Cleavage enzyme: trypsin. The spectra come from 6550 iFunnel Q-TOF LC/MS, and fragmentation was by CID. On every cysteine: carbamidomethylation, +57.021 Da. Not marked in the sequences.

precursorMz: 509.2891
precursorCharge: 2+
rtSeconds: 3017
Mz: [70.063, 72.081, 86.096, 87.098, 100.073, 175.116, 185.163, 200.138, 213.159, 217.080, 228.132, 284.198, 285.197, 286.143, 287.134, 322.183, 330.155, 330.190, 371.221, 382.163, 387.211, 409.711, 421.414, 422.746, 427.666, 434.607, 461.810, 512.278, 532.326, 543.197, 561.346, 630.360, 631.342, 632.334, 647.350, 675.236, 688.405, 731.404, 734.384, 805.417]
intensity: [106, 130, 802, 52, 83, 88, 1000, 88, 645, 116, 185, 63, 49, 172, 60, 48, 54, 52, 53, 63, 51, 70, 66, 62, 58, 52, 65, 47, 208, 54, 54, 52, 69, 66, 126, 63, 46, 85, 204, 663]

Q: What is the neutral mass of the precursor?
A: In daltons, 1016.564, from (m/z − 1.00728) × 2.

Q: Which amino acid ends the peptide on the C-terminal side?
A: The residue is arginine (R).

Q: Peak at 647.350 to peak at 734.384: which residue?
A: Observed 87.034, residue mass 87.032, matched to serine (S).

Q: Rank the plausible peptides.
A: LVASDPIFR
Posterior probability: 0.99

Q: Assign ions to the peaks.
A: 175.116 (y1+) | 322.183 (y2+) | 532.326 (y4+) | 647.350 (y5+) | 734.384 (y6+) | 805.417 (y7+) | 213.159 (b2+) | 284.198 (b3+) | 371.221 (b4+) | 185.163 (a2+) | 70.063 (imm(P)) | 72.081 (imm(V)) | 86.096 (imm(L/I)) | 87.098 (imm(L/I) iso1)

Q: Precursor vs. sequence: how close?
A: Against the calculated m/z of 509.2900, the error is -1.8 ppm.

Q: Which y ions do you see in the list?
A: y1, y2, y4, y5, y6 and y7.